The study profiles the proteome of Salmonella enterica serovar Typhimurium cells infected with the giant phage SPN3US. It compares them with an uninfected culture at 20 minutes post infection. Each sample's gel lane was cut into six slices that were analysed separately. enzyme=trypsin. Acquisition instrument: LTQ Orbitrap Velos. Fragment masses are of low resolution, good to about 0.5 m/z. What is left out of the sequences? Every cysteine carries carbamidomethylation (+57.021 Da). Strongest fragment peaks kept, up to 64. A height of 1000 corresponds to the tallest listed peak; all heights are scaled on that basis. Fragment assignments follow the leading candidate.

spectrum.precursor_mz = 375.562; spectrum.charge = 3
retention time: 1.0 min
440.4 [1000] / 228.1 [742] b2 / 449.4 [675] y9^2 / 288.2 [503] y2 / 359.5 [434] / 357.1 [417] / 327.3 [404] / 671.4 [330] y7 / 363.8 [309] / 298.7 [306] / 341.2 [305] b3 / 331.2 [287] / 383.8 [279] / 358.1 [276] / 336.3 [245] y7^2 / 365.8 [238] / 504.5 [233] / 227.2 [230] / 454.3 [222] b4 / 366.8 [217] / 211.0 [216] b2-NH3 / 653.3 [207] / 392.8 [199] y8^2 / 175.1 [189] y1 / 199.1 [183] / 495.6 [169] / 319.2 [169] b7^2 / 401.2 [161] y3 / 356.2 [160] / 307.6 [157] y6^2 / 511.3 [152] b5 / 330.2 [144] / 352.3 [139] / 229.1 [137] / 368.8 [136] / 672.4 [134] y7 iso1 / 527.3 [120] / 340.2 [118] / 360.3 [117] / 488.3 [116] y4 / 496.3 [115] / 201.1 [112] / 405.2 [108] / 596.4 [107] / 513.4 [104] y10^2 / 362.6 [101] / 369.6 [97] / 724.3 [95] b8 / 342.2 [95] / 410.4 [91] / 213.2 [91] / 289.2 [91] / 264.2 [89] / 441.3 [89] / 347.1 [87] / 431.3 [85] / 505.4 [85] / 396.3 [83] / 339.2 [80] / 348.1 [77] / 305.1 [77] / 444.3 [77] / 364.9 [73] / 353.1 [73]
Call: VQLLGS[-18.0106]GSILR (about even); else VQLLGSGS[-18.0106]ILR (less likely)
Localization is not certain.
Precursor neutral mass: 1123.664 Da